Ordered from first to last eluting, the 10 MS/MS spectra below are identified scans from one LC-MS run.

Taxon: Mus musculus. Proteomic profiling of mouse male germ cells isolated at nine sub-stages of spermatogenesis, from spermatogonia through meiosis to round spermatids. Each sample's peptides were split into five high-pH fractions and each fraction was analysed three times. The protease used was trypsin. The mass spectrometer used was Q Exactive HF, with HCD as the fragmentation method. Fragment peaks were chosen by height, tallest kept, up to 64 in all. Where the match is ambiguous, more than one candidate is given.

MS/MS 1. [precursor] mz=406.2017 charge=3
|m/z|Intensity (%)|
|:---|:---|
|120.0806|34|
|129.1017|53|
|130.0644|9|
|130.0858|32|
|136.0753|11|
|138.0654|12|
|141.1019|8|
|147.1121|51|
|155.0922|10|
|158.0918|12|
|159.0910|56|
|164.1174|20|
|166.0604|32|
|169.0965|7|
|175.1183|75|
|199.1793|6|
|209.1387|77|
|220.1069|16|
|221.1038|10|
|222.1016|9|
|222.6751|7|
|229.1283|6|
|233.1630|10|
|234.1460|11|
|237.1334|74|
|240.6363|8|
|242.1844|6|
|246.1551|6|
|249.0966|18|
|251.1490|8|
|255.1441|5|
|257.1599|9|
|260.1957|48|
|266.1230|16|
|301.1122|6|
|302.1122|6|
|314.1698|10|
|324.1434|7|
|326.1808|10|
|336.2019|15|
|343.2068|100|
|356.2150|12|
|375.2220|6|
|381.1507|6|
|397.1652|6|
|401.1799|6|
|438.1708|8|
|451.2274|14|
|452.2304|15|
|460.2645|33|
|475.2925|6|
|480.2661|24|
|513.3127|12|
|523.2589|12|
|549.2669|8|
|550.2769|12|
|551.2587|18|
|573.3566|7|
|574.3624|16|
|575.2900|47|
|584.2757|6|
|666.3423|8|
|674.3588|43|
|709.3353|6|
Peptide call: HQDGLWHPAR
Posterior probability: 99%
Intensity explained: 31%; Protein: Zinc finger CCCH-type with G patch domain-containing protein (Zgpat, Q8VDM1); Residues: 227-236; Order not shown by the fragments: H1-Q2
Annotation:
175.1183 y1
246.1551 y2
343.2068 y3
480.2661 y4
240.6363 y4++
666.3423 y5
266.1230 b2
381.1507 b3
438.1708 b4
551.2587 b5
158.0918 y1-NH3
229.1283 y2-NH3
326.1808 y3-NH3
249.0966 b2-NH3
523.2589 a5
301.1122 internal QDG
159.0910 immonium W

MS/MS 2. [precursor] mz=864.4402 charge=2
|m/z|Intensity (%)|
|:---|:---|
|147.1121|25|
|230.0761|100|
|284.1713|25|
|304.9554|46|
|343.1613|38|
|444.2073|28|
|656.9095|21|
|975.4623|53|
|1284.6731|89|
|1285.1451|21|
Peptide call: DNITPLVHSGNPQAHK
Posterior probability: 90%
Intensity explained: 80%; Protein: Unconventional myosin-IXa (Myo9a, Q8C170); Residues: 1685-1700; Order not shown by the fragments: D1-N2, P5-V7, H8-A14
Annotation:
147.1121 y1
284.1713 y2
975.4623 y9
1284.6731 y12
230.0761 b2
343.1613 b3
444.2073 b4

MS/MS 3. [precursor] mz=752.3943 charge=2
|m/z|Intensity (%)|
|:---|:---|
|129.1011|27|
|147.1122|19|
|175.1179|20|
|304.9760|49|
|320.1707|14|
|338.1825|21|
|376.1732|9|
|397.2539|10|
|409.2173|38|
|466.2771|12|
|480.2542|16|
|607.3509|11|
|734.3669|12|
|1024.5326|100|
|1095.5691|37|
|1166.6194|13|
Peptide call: LSHAAPAPSTEGLPR
Posterior probability: 90%
Intensity explained: 64%; Protein: Suppressor APC domain-containing protein 2 (Sapcd2, Q9D818); Residues: 12-26; Order not shown by the fragments: L1-H3, P6-P14
Annotation:
175.1179 y1
1024.5326 y10
1095.5691 y11
1166.6194 y12
338.1825 b3
409.2173 b4
480.2542 b5
320.1707 b3-H2O

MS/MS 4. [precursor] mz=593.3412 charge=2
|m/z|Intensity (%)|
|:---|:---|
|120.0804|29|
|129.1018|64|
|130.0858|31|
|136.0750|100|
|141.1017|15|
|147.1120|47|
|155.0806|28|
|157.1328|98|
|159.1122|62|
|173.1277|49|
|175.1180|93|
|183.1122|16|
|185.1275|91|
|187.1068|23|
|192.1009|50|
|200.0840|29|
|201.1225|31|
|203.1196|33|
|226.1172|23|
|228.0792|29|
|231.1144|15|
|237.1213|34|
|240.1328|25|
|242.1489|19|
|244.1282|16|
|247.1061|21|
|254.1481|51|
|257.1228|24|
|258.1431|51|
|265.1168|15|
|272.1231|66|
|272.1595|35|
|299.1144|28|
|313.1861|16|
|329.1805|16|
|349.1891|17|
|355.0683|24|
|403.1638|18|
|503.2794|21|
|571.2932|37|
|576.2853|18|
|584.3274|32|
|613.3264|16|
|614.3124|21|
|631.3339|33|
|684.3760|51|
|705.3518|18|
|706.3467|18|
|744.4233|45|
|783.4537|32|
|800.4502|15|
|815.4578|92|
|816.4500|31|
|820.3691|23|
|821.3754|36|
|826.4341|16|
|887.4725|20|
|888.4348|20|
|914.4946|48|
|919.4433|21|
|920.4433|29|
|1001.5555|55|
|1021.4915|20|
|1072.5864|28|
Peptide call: IASVAIQQVEK
Posterior probability: 99%
Intensity explained: 36%; Protein: FAST kinase domain-containing protein 1, mitochondrial (Fastkd1, Q6DI86); Residues: 543-553; Order not shown by the fragments: Q8-E10
Annotation:
147.1120 y1
503.2794 y4
631.3339 y5
744.4233 y6
815.4578 y7
1001.5555 y9
1072.5864 y10
185.1275 b2
272.1595 b3
129.1018 y1-H2O
130.0858 y1-NH3
258.1431 y2-H2O
613.3264 y5-H2O
614.3124 y5-NH3
254.1481 b3-H2O
157.1328 a2
313.1861 internal AIQ
329.1805 internal ASVA

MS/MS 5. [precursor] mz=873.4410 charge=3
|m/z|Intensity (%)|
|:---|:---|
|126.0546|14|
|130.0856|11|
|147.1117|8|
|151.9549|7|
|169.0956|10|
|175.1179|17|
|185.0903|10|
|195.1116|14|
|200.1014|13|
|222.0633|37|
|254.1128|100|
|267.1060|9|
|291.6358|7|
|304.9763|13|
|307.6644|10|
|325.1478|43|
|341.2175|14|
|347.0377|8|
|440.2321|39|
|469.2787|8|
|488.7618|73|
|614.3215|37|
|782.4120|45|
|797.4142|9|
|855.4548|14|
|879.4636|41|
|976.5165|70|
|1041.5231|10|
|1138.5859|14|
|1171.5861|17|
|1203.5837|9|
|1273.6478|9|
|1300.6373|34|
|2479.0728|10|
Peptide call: [Acetyl]-AASAPPPPDKLEGGSGPAPPPAPPSTGR
Posterior probability: 90%
Intensity explained: 68%; Protein: Pygopus 2 (Pygo2, Q80V76); Residues: 2-29; Order not shown by the fragments: A1-A2, S3-A4, P7-A18, P21-A22, P23-G27
Annotation:
175.1179 y1
614.3215 y6
307.6644 y6++
782.4120 y8
879.4636 y9
440.2321 y9++
976.5165 y10
488.7618 y10++
1041.5231 y22++
1138.5859 y24++
185.0903 b2
254.1128 b3-H2O
325.1478 b4-H2O
169.0956 internal AP
195.1116 internal PP

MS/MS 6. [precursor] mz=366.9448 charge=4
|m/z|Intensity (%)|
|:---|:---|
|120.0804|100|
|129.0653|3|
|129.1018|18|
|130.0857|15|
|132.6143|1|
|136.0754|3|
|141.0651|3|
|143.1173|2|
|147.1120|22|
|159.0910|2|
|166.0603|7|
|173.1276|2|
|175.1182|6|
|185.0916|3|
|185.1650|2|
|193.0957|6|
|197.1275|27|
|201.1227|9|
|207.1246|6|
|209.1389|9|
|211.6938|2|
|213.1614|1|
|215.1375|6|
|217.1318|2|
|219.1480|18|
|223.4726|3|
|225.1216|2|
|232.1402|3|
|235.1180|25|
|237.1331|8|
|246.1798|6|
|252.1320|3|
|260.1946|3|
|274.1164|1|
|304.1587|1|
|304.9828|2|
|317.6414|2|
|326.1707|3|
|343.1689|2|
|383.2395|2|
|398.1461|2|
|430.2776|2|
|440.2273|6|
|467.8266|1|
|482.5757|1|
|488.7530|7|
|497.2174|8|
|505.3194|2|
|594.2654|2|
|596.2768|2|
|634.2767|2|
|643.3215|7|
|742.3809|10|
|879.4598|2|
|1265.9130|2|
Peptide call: ELFVPHVMEHVK
Posterior probability: 99%
Intensity explained: 73%; Protein: Rearranged L-myc fusion sequence (Rlf, A2A7F4); Residues: 594-605; Order not shown by the fragments: E1-V4, M8-E9
Annotation:
147.1120 y1
246.1798 y2
383.2395 y3
643.3215 y5
742.3809 y6
440.2273 y7++
488.7530 y8++
326.1707 y8+++
129.1018 y1-H2O
130.0857 y1-NH3
225.1216 b2-H2O
215.1375 a2
197.1275 internal VP
207.1246 internal PH-CO
209.1389 internal HV-CO
235.1180 internal PH
237.1331 internal HV
398.1461 internal MEH
497.2174 internal HVME
594.2654 internal PHVME
120.0804 immonium F

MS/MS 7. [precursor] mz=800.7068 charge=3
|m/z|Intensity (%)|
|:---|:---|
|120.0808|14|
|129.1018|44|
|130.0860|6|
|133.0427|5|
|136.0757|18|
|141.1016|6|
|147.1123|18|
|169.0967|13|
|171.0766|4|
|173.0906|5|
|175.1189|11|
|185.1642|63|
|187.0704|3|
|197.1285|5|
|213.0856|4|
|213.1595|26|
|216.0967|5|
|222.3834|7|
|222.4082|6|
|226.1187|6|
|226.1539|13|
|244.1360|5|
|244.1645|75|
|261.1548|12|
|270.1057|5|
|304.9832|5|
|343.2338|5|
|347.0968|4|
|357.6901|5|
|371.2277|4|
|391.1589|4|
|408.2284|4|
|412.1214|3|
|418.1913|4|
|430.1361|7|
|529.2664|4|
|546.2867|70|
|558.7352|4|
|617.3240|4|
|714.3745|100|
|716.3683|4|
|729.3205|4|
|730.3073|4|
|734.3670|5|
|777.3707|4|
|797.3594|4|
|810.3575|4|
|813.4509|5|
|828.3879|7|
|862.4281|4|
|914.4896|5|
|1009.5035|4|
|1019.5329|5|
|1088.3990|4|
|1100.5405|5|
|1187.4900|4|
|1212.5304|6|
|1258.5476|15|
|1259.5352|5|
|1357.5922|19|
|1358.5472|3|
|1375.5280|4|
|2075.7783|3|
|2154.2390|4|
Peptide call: VIYDKDQFMC[Carbamidomethyl]GETVPAPSTNK
Posterior probability: 99%
Intensity explained: 65%; Protein: Diphthamide biosynthesis protein 3 (Dph3, Q8K0W9); Residues: 57-77; Order not shown by the fragments: V1-I2, Y3-D6, M9-C10, P17-T19
Annotation:
147.1123 y1
261.1548 y2
546.2867 y5
617.3240 y6
714.3745 y7
357.6901 y7++
813.4509 y8
914.4896 y9
1100.5405 y11
213.1595 b2
734.3670 b6
862.4281 b7
1009.5035 b8
1357.5922 b11
129.1018 y1-H2O
130.0860 y1-NH3
173.0906 y3-NH3++
529.2664 y5-NH3
716.3683 b6-H2O
185.1642 a2
141.1016 internal PA-CO
169.0967 internal PA
187.0704 internal GE
197.1285 internal VP
216.0967 internal TN
391.1589 internal DQF
120.0808 immonium F
133.0427 immonium C(cam)
136.0757 immonium Y

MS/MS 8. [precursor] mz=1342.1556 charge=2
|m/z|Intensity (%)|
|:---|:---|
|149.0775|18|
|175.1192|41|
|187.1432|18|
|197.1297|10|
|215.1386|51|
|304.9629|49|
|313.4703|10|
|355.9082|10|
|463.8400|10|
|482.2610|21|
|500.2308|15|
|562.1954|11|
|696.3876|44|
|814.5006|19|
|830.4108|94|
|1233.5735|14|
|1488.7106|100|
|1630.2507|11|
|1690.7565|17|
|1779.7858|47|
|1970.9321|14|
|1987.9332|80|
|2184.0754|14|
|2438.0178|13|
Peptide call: TLLGDPVPSLSDPASTSSQPGSQSQAR
Posterior probability: 90%
Intensity explained: 73%; Protein: Arf-GAP domain and FG repeat-containing protein 2 (Agfg2, Q80WC7); Residues: 178-204; Order not shown by the fragments: T1-L2, L3-D5, P6-V7, P8-L10, S11-D12, P13-S15, T16-Q19, P20-A26
Annotation:
175.1192 y1
830.4108 y8
1233.5735 y12
1488.7106 y15
1690.7565 y17
1987.9332 y20
2184.0754 y22
215.1386 b2
696.3876 b7
1970.9321 y20-NH3
197.1297 b2-H2O
482.2610 b5-H2O
187.1432 a2
500.2308 internal PSLSD

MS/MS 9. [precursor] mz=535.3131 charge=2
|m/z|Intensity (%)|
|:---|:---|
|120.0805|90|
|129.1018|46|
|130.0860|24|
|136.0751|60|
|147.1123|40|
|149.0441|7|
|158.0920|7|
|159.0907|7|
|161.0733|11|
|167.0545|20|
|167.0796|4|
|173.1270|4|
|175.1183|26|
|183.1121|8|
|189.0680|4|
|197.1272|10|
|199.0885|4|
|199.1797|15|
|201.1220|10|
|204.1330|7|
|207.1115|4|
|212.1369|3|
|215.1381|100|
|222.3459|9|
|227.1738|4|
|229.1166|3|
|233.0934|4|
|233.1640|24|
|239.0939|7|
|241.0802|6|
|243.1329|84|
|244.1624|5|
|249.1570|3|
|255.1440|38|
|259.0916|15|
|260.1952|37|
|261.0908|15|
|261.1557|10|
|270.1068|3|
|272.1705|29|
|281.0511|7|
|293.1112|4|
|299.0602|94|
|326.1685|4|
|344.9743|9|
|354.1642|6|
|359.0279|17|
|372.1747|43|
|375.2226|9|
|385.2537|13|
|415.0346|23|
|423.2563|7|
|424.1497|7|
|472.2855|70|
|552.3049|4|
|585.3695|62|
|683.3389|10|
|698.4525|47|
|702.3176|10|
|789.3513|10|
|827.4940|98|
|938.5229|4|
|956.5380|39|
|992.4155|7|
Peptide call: IEELLSLPR
Posterior probability: 99%
Intensity explained: 52%; Protein: Complex I assembly factor TIMMDC1, mitochondrial (Timmdc1, Q8BUY5); Residues: 266-274; Order not shown by the fragments: none
Annotation:
175.1183 y1
272.1705 y2
385.2537 y3
472.2855 y4
585.3695 y5
698.4525 y6
827.4940 y7
956.5380 y8
243.1329 b2
372.1747 b3
158.0920 y1-NH3
255.1440 y2-NH3
938.5229 y8-H2O
354.1642 b3-H2O
215.1381 a2
173.1270 internal LS-CO
183.1121 internal LS-H2O
199.1797 internal LL-CO
201.1220 internal LS
227.1738 internal LL
241.0802 internal EE-H2O
259.0916 internal EE

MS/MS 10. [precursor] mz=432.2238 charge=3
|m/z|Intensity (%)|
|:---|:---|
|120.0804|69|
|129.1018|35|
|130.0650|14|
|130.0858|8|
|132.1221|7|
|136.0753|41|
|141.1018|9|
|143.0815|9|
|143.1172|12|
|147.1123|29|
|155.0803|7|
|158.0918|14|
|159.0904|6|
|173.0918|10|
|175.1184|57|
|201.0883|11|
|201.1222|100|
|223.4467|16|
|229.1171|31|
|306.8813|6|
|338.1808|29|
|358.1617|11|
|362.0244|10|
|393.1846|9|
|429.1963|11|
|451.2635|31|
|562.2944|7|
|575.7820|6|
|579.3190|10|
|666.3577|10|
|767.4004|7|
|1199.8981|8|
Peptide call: DLEAVTSQLYR
Posterior probability: 99%
Intensity explained: 59%; Protein: Coiled-coil domain-containing protein 167 (Ccdc167, Q9D162); Residues: 28-38; Order not shown by the fragments: D1-L2
Annotation:
175.1184 y1
338.1808 y2
451.2635 y3
579.3190 y4
666.3577 y5
767.4004 y6
229.1171 b2
358.1617 b3
429.1963 b4
158.0918 y1-NH3
562.2944 y4-NH3
201.1222 a2
173.0918 internal EA-CO
201.0883 internal EA
136.0753 immonium Y